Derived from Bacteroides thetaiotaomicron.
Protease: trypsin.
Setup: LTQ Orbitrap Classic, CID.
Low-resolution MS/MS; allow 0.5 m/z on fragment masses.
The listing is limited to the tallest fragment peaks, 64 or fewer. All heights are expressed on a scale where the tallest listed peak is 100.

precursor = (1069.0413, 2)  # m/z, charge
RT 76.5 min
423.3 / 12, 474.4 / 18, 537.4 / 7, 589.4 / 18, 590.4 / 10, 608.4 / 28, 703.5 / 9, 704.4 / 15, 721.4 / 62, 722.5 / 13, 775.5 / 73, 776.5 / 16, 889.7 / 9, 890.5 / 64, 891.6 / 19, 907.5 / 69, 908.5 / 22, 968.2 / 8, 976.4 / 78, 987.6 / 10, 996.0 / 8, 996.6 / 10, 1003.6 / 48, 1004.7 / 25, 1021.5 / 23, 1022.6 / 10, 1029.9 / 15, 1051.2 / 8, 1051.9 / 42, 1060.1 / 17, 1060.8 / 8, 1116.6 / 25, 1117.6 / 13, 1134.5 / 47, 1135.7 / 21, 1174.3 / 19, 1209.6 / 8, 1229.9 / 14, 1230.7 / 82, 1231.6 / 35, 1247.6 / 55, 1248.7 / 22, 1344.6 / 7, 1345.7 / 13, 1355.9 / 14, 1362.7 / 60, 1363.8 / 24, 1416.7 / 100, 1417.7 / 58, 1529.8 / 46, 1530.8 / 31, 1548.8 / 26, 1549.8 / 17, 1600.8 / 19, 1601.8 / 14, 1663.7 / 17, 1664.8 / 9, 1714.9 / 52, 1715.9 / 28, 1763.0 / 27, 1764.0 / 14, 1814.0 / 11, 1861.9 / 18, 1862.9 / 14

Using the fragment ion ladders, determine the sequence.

The 2+ precursor ion, m/z 1069.0413, has neutral mass 2136.068 Da.

The y series goes from the C-terminus, and its starting value is water plus a proton (19.018):
y? 474.4: +455.4 = an unread stretch
y? 589.4: +115.0 = D
y? 775.5: +186.1 = W
y? 890.5: +115.0 = D
y? 1003.6: +113.1 = L/I
y? 1230.7: +227.1 = a gap that may be A + R, or K/Q + V, or L/I + N (this step gives no order)
y? 1416.7: +186.0 = W
y? 1529.8: +113.1 = L/I
y? 1600.8: +71.0 = A
y? 1714.9: +114.1 = N
y? 1814.0: +99.1 = V
Mass difference, last y ion to MH+: 323.1 = a gap that may be H + W (this step gives no order)

Series: b; read from: N-terminus; start: a proton (1.007):
b? 423.3: +422.3 = an unread stretch
b? 537.4: +114.1 = N
b? 608.4: +71.0 = A
b? 721.4: +113.0 = L/I
b? 1021.5: +300.1 = a gap that may be H + Y, or N + W (this step gives no order)
b? 1134.5: +113.0 = L/I
b? 1247.6: +113.1 = L/I
b? 1362.7: +115.1 = D
b? 1548.8: +186.1 = W
b? 1663.7: +114.9 = D
b? 1763.0: +99.3 = V
b? 1861.9: +98.9 = V
The gap from the last b ion to the whole peptide (MH+, less water) is 257.2, which corresponds to a gap that may be A + W, or E + K/Q, or R + T (this step gives no order)

Given the precursor mass, the b ion at 1021.5 and the y ion at 1230.7 break bonds that are 114.1 apart: N

Sequence with mass gaps: <gap 323.1>VNALWNLLDWDVV<gap 257.2>. L = Leu or Ile.

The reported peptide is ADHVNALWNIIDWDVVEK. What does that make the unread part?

ADH accounts for the 323.1 gap (calc. 323.123).
EK accounts for the 257.2 gap (calc. 257.138).
Total: 2136.064 Da calculated, 2136.068 Da from the precursor.

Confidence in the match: 99%
Assignments:
  1416.7 y_11
  1230.7 y_10
  976.4 y_16(2+)
  775.5 y_6
  907.5 b_8 or y_15(2+)
  890.5 y_7
  721.4 b_7
  1362.7 b_12
  1417.7 y_11 isotope
  1247.6 b_11
  1714.9 y_14
  1003.6 y_8
  1134.5 b_10
  1529.8 y_12
  1231.6 y_10 isotope
  1530.8 y_12 isotope
  608.4 b_6
  1715.9 y_14 isotope
  1763.0 b_15
  1548.8 b_13
  1116.6 y_9 or b_10-H2O
  1004.7 y_8 isotope
  1363.8 b_12 isotope
  1021.5 b_9
  1248.7 b_11 isotope
  1135.7 b_10 isotope
  891.6 y_7 isotope
  1600.8 y_13
  589.4 y_5
  474.4 y_4
  1861.9 b_16
  1549.8 b_13 isotope
  1060.1 precursor-H2O(2+)
  1663.7 b_14
  776.5 y_6 isotope
  704.4 b_7-NH3
  1862.9 b_16 isotope
  1601.8 y_13 isotope
  1764.0 b_15 isotope
  1345.7 b_12-NH3
  722.5 b_7 isotope
  423.3 b_4
  1814.0 y_15
  1022.6 b_9 isotope
  1664.8 b_14 isotope
  703.5 b_7-H2O
  1060.8 precursor-NH3(2+)
  996.0 b_17(2+)
  1344.6 b_12-H2O
  537.4 b_5